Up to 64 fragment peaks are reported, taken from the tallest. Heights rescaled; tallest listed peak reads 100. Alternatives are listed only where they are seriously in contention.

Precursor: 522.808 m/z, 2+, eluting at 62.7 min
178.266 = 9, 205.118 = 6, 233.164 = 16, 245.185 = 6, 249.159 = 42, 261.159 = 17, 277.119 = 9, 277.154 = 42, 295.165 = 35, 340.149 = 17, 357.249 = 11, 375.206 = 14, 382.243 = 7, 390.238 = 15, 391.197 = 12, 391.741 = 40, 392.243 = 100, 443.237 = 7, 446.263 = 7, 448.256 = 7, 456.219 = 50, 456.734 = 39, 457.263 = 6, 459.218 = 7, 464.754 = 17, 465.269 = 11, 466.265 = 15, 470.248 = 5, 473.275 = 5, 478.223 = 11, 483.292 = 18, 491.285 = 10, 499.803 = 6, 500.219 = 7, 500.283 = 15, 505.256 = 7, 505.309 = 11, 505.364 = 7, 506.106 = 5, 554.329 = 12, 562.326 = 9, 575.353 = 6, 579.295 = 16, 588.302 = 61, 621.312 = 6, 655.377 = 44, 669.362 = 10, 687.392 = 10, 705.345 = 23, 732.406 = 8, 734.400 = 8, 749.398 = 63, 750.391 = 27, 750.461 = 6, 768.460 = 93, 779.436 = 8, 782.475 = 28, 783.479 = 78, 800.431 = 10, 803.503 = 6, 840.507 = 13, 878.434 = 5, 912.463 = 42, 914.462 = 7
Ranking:
1. LYLTATHLL 85%
2. LYLTATHLI 15%
PTMs: none | Molecular formula: C50H81N11O13 | Calculated mass: 1043.6015 Da | Intensity explained: 27% | Backbone bonds with an ion: 8 of 8 | Order taken from the database: none
Fragment annotation (best match):
ion	m/z
y2	245.19
y3	382.24
y4	483.29
y5	554.33
y6	655.38
y7	768.46
y8²⁺	466.27
b2	277.15
b3	390.24
b4	491.29
b5	562.33
b7	800.43
b8²⁺	457.26
b4-H2O	473.28
b8-H2O²⁺	448.26
a2	249.16
Probable second peptide in the scan: KVM(ox)GFGLYL (2+, m/z 522.28): y2 295.17, b3 375.21, y4 465.27, b5 579.30, y6 669.36, b7 749.40, b8 912.46

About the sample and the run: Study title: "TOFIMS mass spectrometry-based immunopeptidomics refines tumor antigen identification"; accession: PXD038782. This sample is of Homo sapiens origin. Sample details: extract: HLA ligand immunoaffinity purification; method: Orbitrap Fusion Lumos DDA. Measurement was carried out with no protease digestion. Fragmentation used: CID.